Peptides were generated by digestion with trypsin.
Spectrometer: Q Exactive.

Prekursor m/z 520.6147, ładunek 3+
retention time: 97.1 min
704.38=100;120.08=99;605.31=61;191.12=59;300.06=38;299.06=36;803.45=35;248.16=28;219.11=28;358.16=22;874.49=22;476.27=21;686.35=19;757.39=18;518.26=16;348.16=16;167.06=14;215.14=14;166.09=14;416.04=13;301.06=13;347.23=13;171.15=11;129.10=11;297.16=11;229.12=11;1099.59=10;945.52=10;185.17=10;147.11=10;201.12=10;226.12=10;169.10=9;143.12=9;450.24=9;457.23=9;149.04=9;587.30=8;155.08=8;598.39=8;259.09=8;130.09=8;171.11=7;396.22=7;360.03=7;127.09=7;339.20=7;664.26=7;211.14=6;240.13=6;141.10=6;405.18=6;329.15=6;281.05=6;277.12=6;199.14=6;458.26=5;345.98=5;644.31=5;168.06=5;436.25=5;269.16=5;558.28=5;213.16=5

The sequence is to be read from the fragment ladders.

The neutral mass of the precursor (m/z 520.6147, 3+) is 1558.822 Da.

y series, read from the C-terminus, starting from water plus a proton (19.018):
y1 147.11: +128.09 = K
y2 248.16: +101.05 = T
y3 347.23: +99.07 = V
y4 476.27: +129.04 = E
y5 605.31: +129.04 = E
y6 704.38: +99.07 = V
y7 803.45: +99.07 = V
y8 874.49: +71.04 = A
y ion 1099.59: +225.10 = a gap consistent with P + Q
Last y ion to whole peptide (MH+): 460.24 = an open gap

From the N-terminus, the b series, with one proton (1.007) as its origin:
b2 219.11: +218.10 = a gap consistent with A + F
b3 348.16: +129.05 = E
b5 518.26: +170.10 = a gap consistent with A + V, or G + L/I
b7 686.35: +168.09 = a gap consistent with A + P
b8 757.39: +71.04 = A

Between the cleavages of b 348.16 and y 1099.59, by the precursor mass: 113.09 = L/I
Between the cleavages of b 518.26 and y 1099.59, by the precursor mass: 57.01 = G

That gives (218.10 Da)ELG(168.09 Da)AVVEEVTK; these steps do not settle the rest. L = Leu or Ile.

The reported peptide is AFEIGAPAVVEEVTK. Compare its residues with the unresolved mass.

- AF: calculated 218.106, observed 218.10
- AP: calculated 168.090, observed 168.09
Peptide mass: 1558.824 Da (calculated).

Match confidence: secure, 98%
Peak annotations:
immonium F	120.08
y1-H2O+	129.10
y1-NH3+	130.09
int(AP-CO)	141.10
int(IG-CO)	143.12
y1+	147.11
int(AP)	169.10
int(IG)	171.11
int(VV-CO)	171.15
a2+	191.12
int(VV)	199.14
int(VT)	201.12
b2+	219.11
int(GAP)	226.12
int(VE)	229.12
int(APA)	240.13
y2+	248.16
int(EE)	259.09
int(FE)	277.12
int(GAPA)	297.16
int(IGAP)	339.20
y3+	347.23
b3+	348.16
int(VEE)	358.16
int(VVEE)	457.23
y4-H2O+	458.26
y4+	476.27
b5+	518.26
y5-H2O+	587.30
y5+	605.31
b7+	686.35
y6+	704.38
b8+	757.39
y7+	803.45
y8+	874.49
y11+	1099.59